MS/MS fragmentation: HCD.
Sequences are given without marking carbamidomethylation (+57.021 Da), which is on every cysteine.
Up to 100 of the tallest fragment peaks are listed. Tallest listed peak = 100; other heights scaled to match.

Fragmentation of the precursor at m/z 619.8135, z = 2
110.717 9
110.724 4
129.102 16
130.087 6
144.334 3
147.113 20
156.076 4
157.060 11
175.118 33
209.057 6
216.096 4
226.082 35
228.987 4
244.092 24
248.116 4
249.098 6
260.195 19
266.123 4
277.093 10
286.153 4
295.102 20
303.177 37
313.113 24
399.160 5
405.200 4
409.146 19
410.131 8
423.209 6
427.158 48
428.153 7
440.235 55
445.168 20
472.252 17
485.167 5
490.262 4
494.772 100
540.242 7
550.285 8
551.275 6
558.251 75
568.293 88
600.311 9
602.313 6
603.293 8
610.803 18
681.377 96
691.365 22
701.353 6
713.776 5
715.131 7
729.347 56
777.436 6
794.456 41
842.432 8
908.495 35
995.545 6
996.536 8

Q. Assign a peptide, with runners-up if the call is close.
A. [Acetyl]-SNSNLIQHQR
P(correct): 0.99

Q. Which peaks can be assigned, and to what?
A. y1 +R 175.118, y2 +Q 303.177, y3 +H 440.235, y4 +Q 568.293, y5 +I 681.377, y6 +L 794.456, y7 +N 908.495, b2 +[Acetyl]-SN 244.092, b4 +SN 445.168, b5 +L 558.251, y2-NH3 286.153, y3-NH3 423.209, y4-H2O 550.285, y6-NH3 777.436, b2-H2O 226.082, b3-H2O 313.113, b4-H2O 427.158, b5-H2O 540.242, a2 216.096, precursor-H2O++ 610.803, QH internal 266.123

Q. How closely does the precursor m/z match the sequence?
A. Calculated m/z 619.8155 implies an error of -3.1 ppm.